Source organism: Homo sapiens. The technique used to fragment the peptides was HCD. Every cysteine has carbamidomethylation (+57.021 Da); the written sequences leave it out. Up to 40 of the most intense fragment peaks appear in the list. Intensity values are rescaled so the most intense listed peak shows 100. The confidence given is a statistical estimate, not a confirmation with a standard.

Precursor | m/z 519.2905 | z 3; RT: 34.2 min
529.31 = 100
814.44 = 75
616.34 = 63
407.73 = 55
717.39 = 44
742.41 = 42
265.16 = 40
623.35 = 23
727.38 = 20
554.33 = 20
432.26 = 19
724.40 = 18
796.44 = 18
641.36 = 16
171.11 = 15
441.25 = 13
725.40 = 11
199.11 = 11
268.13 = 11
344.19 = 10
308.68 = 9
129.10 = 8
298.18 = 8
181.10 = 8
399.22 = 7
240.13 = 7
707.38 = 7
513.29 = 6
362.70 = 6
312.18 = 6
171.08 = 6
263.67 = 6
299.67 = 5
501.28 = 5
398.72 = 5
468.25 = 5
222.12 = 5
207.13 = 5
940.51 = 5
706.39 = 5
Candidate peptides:
1) KQSPISTPTSPGSLR - near certain, 99%
Molecular formula: C66H114N20O23 | Calculated monoisotopic mass: 1554.8366 Da | Mass error: +8.4 ppm | Source protein: Neuronal migration protein doublecortin (DCX, O43602) | Location: 330-344 | Species: Homo sapiens | Measured neutral mass: 1554.850 Da
Matched peaks: {"171.11": "internal TP-CO", "181.10": "internal TP-H2O", "199.11": "internal TP", "240.13": "b2-NH3", "265.16": "y5^2+", "298.18": "internal SPI", "299.67": "y6-H2O^2+", "308.68": "y6^2+", "312.18": "b6-H2O^2+", "344.19": "b3", "362.70": "b7-H2O^2+", "398.72": "y8-H2O^2+", "399.22": "internal PIST", "407.73": "y8^2+", "432.26": "y4", "441.25": "b4", "513.29": "parent-H2O^3+", "529.31": "y5", "554.33": "b5", "616.34": "y6", "623.35": "b6-H2O", "641.36": "b6", "717.39": "y7", "724.40": "b7-H2O", "742.41": "b7", "796.44": "y8-H2O", "814.44": "y8", "940.51": "b9"}